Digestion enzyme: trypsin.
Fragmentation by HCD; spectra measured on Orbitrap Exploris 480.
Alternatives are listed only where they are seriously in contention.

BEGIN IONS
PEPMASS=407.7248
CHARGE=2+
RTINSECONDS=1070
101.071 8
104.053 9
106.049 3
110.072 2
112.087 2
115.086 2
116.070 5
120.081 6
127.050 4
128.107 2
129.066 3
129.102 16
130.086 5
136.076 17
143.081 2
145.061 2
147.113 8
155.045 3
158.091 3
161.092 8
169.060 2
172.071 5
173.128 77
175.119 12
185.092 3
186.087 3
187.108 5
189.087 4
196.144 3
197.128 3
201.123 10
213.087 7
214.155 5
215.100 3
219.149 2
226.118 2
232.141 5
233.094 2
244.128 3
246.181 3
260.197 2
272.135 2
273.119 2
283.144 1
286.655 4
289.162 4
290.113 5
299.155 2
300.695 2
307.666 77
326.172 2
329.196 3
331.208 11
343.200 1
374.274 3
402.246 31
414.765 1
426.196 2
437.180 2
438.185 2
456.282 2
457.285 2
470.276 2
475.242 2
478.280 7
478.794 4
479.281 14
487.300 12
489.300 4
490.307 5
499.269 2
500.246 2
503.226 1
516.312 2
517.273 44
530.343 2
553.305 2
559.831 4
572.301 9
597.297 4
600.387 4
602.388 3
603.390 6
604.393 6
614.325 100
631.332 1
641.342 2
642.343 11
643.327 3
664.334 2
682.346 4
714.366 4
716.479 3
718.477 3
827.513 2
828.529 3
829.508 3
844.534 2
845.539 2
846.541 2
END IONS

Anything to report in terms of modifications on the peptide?
No, none to report.

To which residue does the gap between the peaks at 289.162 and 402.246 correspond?
Observed difference: 113.084. Matching residue: leucine or isoleucine (L/I). Residue mass: 113.084.

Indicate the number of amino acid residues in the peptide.
Length: 7 residues.

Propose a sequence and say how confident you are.
SLPDLNR (99%)

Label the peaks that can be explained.
y1+: 175.12
y2+: 289.16
y3+: 402.25
y4+: 517.27
y5+: 614.33
y5++: 307.67
b2+: 201.12
y1-NH3+: 158.09
y2-NH3+: 272.14
y4-NH3+: 500.25
y5-NH3+: 597.30
y5-NH3++: 299.16
a2+: 173.13
int PD-CO: 185.09
int PD: 213.09
int LPD: 326.17
imm R-NH3: 112.09

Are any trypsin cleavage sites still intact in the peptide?
None.